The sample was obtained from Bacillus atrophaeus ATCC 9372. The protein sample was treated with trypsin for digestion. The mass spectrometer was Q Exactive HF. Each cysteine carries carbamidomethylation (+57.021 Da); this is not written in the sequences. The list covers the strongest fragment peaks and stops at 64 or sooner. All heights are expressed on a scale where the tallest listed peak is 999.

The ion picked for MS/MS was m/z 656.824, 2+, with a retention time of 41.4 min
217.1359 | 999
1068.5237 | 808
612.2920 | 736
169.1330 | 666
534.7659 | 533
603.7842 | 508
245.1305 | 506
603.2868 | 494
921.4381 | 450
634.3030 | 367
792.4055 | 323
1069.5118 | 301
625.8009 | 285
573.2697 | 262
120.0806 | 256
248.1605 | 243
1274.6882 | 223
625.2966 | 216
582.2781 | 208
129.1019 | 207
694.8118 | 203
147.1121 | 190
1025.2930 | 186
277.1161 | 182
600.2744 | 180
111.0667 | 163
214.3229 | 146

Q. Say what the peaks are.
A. 147.1121 y1; 248.1605 y2; 792.4055 y7; 921.4381 y8; 1068.5237 y9; 534.7659 y9²⁺; 600.2744 y10²⁺; 245.1305 b2; 129.1019 y1-H2O; 217.1359 a2; 277.1161 internal-FE; 120.0806 immonium F

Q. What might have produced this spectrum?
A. LMFETEKGETK 0.99

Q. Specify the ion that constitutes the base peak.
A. The signal at m/z 217.1359 corresponds to a2, namely the first 2 residues (LM), charge 1+, minus CO.